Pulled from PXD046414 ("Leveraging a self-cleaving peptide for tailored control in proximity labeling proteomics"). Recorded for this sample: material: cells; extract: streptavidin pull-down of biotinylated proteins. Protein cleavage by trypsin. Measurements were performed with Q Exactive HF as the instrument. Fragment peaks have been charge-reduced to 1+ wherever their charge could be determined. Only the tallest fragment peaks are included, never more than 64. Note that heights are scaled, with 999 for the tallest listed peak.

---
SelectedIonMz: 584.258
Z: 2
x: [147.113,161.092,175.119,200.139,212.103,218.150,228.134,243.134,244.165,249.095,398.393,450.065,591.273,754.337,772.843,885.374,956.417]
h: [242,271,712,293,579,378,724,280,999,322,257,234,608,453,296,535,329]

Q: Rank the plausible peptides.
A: NPAMYSEEAR
How sure: firm

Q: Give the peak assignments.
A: y1 175.119; y5 591.273; b2 212.103; y7 885.374; y6 754.337; y8 956.417

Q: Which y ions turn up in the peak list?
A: y1, y5, y6, y7 and y8.

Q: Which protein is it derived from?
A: E3 ubiquitin-protein ligase XIAP (XIAP, P98170), residues 157 to 166.